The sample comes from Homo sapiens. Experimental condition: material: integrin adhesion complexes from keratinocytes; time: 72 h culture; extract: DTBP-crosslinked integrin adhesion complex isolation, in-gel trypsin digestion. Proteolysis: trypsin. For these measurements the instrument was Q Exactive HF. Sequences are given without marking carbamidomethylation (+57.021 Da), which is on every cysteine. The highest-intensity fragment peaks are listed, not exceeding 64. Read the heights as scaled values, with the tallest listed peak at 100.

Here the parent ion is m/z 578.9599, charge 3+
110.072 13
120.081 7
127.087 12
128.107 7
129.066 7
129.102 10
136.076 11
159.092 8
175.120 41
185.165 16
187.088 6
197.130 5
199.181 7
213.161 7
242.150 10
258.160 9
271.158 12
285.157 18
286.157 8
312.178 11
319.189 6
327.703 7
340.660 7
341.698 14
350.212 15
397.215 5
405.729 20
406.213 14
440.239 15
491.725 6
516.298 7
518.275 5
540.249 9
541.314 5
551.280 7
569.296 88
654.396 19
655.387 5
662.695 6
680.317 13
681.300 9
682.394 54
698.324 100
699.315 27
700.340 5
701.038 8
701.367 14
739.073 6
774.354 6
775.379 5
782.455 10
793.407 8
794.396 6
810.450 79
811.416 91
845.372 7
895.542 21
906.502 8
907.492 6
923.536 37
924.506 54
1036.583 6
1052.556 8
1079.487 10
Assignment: VWVISAPHASEGYYR (90%)
Modifications: none
Elemental formula: C81H115N21O22
Precursor error: +3.1 ppm
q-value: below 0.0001
Protein: Coiled-coil domain-containing protein 80 (CCDC80, Q76M96)
Ions assigned:
ion	m/z
immonium H	110.072
immonium Y	136.076
immonium W	159.092
y1	175.120
a2	258.160
b2	286.157
y8++	491.725
y9++	540.249
y6	774.354
y7	845.372
y9	1079.487